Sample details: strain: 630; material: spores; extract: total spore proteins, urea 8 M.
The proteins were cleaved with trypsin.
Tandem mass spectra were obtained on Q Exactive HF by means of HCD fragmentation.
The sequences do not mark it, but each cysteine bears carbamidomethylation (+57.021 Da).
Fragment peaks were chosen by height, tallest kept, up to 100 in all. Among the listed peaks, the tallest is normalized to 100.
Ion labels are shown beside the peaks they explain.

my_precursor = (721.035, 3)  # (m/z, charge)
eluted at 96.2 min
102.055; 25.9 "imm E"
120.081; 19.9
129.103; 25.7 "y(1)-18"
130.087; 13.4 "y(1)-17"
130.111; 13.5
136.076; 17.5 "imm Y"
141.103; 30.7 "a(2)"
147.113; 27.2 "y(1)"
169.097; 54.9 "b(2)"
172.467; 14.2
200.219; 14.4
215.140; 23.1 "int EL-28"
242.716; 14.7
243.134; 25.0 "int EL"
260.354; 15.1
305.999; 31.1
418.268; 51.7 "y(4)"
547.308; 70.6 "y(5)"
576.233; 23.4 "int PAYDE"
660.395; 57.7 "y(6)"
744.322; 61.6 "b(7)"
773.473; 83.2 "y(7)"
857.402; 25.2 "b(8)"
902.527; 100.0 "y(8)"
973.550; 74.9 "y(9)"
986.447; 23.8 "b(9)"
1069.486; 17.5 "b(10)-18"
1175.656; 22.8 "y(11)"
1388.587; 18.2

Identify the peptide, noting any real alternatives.
PAPAYDELETTAEILETGIK
Assignment confidence: very high
Next best: none

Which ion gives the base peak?
The peak at m/z 902.527 is assigned to y(8), which represents the last 8 residues (EILETGIK), charge 1+.

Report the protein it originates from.
ATP synthase subunit beta (atpD, Q180W5), residues 115 to 134.

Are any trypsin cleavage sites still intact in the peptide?
None were missed.